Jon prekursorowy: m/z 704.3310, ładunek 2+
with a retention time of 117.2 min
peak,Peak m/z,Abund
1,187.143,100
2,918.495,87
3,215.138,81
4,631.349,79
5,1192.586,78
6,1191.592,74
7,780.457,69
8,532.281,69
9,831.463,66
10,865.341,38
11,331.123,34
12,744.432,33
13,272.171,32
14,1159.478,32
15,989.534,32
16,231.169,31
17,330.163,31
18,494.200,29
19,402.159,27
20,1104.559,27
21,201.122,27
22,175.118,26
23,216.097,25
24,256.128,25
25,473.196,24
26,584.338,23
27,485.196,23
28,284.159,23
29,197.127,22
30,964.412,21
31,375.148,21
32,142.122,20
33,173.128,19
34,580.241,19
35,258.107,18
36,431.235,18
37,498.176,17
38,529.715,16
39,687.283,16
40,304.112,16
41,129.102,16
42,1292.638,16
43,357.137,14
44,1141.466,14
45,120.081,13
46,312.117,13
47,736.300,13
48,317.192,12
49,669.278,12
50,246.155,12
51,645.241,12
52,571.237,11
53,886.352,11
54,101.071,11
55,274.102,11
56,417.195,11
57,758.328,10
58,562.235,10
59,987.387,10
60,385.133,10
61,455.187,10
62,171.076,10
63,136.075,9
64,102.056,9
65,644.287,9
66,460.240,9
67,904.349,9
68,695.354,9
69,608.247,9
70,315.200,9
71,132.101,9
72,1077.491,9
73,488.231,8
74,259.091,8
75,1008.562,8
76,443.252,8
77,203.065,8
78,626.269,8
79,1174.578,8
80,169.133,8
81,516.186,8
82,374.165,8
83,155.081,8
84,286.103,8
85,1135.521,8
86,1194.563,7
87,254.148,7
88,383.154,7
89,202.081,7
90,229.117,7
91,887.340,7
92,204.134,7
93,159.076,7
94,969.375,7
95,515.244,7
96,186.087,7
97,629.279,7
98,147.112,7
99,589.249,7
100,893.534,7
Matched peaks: 132.101 y1 +L | 231.169 y2 +V | 216.097 b2 +TN | 331.123 b3 +D | 402.159 b4 +A | 473.196 b5 +A | 645.241 b7 +GD | 385.133 b4-NH3 | 455.187 b5-H2O | 886.352 b10-H2O | 887.340 b10-NH3 | 987.387 b11-H2O | 1159.478 b13-H2O | 374.165 a4
Best hit: TNDAAGDGTTTATVL, 0.98
Formula: C56H94N16O26
Mass error: -3.6 ppm
Explained intensity: 12%
Bonds covered: 7 of 14
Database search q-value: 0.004
Observed mass: 1406.647 Da
Order taken from the database: T1-N2, G6-D7, G8-T13

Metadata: Digest: trypsin. MS/MS on Q Exactive, fragmentation by HCD.